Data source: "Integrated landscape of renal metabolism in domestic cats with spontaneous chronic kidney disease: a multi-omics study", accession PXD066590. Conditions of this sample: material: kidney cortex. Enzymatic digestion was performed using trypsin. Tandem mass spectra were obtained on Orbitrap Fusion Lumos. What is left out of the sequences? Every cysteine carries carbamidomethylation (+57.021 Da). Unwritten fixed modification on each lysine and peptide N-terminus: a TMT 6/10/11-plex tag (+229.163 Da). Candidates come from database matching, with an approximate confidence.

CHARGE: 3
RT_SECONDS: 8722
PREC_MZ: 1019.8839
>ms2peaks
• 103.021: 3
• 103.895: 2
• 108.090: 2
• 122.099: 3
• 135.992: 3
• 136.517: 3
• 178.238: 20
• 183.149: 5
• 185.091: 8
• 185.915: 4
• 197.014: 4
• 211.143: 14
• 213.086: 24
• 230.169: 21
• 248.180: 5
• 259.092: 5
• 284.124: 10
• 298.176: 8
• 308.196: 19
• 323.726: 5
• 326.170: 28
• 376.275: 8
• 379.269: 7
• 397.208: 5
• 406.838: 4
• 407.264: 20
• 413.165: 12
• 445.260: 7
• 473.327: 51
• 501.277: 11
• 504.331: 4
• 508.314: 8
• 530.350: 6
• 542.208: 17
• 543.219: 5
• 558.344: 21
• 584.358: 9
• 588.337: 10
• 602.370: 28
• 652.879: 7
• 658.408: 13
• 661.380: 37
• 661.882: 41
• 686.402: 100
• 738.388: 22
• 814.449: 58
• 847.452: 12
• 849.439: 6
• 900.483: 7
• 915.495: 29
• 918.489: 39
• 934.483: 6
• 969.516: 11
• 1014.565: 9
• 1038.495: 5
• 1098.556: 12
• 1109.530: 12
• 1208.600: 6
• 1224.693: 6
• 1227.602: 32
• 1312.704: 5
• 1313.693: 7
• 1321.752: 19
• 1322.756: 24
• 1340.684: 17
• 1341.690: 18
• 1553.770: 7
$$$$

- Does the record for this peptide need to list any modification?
  No reportable modification.

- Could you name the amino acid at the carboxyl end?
  Lysine, i.e. K.

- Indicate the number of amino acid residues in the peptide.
  Length: 25 residues.

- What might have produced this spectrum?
  GTGLQPGEEELPDIAPPLVTPDEPK
Confidence: near certain, 99%

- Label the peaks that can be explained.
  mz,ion
686.402,b5+
814.449,y5+
473.327,y2+
661.882,y10++ M+1
661.380,y10++
1227.602,b10+
915.495,y6+
326.170,LPD internal
602.370,y3+
213.086,PD internal
1322.756,y10+ M+1
230.169,tag ion
558.344,b4+
407.264,PPLV internal
308.196,PPL internal
1321.752,y10+
1341.690,b11+ M+1
1340.684,b11+
542.208,PGEEE internal
211.143,LP internal
658.408,a5+
1098.556,b9+
413.165,PGEE internal
969.516,b8+
284.124,PGE internal
1014.565,y7+
584.358,y3-H2O+
376.275,y1+
298.176,VTP internal
508.314,PPLVT internal
185.091,PD-CO internal
445.260,b3+
530.350,a4+
1224.693,y9+
397.208,PDIA internal
259.092,EE internal
183.149,LP-CO internal

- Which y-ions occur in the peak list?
  y1, y2, y3, y5, y6, y7, y9 and y10.

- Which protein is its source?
  Triosephosphate isomerase (USP5, A0ABI7XRR2), residues 637 to 661.

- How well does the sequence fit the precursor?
  Compared with the calculated m/z (1019.8847), the error amounts to -0.8 ppm.